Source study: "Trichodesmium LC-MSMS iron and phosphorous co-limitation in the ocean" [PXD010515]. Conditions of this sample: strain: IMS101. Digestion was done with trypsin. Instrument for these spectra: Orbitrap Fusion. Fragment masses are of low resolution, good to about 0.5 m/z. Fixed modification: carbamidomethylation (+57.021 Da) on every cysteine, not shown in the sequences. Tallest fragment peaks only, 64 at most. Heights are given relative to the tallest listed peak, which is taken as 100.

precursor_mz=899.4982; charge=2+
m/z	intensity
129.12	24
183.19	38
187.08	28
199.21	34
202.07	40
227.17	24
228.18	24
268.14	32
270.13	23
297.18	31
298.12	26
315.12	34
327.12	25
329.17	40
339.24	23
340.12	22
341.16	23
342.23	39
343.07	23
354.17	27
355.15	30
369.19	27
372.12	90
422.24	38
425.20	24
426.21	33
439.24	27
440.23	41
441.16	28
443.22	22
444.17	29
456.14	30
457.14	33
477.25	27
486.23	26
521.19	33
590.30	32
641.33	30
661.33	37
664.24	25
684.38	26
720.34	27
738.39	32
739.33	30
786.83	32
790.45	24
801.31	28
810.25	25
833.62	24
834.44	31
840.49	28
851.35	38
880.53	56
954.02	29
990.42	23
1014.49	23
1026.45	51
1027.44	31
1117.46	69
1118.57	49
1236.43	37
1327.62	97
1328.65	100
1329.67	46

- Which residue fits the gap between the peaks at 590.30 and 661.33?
  The residue matching the gap of 71.03 is alanine (A), residue mass 71.04.

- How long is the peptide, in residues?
  It contains 18 residues.

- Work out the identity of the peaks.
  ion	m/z
y4	477.25
y5 +I	590.30
y6 +A	661.33
y11	1117.46
y13 +PI	1327.62
b2 +NS	202.07
b3 +L	315.12
b4 +G	372.12
b8	738.39
y1-H2O	129.12
y9-H2O++	486.23
y17-H2O++	833.62
b3-H2O	297.18
b4-H2O	354.17
b4-NH3	355.15
b8-H2O	720.34
a5	443.22
b7-NH3 or y13++	664.24
y11 isotope	1118.57
y13 isotope	1328.65

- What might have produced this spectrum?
  NSLGVPIGATVQAIQAMK
Confidence in the match: 99%
Next best: none close

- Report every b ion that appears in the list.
  b2, b3, b4 and b8.

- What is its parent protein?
  Allophycocyanin, beta subunit (Tery_3649, Q10YG1), residues 117 to 134.